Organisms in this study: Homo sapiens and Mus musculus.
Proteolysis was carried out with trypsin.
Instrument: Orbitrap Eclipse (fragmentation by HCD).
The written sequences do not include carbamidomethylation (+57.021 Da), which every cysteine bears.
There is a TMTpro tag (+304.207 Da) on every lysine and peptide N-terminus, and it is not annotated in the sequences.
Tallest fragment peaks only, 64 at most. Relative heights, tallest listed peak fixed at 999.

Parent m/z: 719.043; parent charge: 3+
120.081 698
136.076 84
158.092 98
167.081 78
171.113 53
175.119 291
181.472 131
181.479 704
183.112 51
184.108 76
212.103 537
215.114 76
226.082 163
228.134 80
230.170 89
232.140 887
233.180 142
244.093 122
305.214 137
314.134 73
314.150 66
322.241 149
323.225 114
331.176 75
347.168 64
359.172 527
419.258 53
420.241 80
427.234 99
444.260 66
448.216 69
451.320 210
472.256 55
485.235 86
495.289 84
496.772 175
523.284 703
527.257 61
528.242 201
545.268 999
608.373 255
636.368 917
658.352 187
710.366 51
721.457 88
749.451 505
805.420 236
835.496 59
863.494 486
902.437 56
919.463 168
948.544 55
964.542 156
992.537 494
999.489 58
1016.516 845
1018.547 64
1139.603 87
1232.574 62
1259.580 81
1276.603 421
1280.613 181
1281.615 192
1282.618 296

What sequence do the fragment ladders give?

With m/z 719.043 and charge 3+, the precursor has a neutral mass of 2154.107 Da.

Reading the y ions from the C-terminus, with water plus a proton (19.018) as the start:
y1 175.119: +156.101 = R
y2 232.140: +57.021 = G
y3 347.168: +115.028 = D
y4 448.216: +101.048 = T
y5 545.268: +97.052 = P
y6 658.352: +113.084 = L/I
y7 805.420: +147.068 = F
y8 919.463: +114.043 = N
y9 1016.516: +97.053 = P
Taking the last y ion from MH+ leaves 1138.60 = a stretch that the mass alone does not identify

b ladder from the N-terminus, baseline proton = 1.007:
b ion 523.284: +522.277 = a gap (could be A + M(+15.99), or M + S, after taking off the terminal +304.21, in either order)
b ion 636.368: +113.084 = L/I
b ion 749.451: +113.083 = L/I
b ion 863.494: +114.043 = N
b ion 992.537: +129.043 = E
b ion 1139.603: +147.066 = F

Putting the steps together: {522.277}LLNEFPNFLPTDGR. This is not a full sequence. Read L as L or I.

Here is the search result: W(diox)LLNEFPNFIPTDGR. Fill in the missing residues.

(tmtpro)-W(diox) weighs 522.276, for the gap of 522.277.
Its calculated mass is 2154.107 Da, and the precursor gives 2154.107.

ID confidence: highly likely
Fragment assignments:
* 120.081 = immonium F
* 158.092 = y1-NH3
* 175.119 = y1
* 184.108 = internal-PN-CO
* 212.103 = internal-PN
* 215.114 = y2-NH3
* 226.082 = internal-NE-H2O
* 228.134 = internal-LN
* 232.140 = y2
* 244.093 = internal-NE
* 305.214 = cleaved tag
* 314.134 = internal-PTD
* 347.168 = y3
* 359.172 = internal-FPN
* 448.216 = y4
* 472.256 = internal-PNFI
* 495.289 = a1
* 523.284 = b1
* 527.257 = y5-H2O
* 528.242 = y5-NH3
* 545.268 = y5
* 608.373 = a2
* 636.368 = b2
* 658.352 = y6
* 721.457 = a3
* 749.451 = b3
* 805.420 = y7
* 835.496 = a4
* 863.494 = b4
* 902.437 = y8-NH3
* 919.463 = y8
* 964.542 = a5
* 992.537 = b5
* 999.489 = y9-NH3
* 1016.516 = y9
* 1139.603 = b6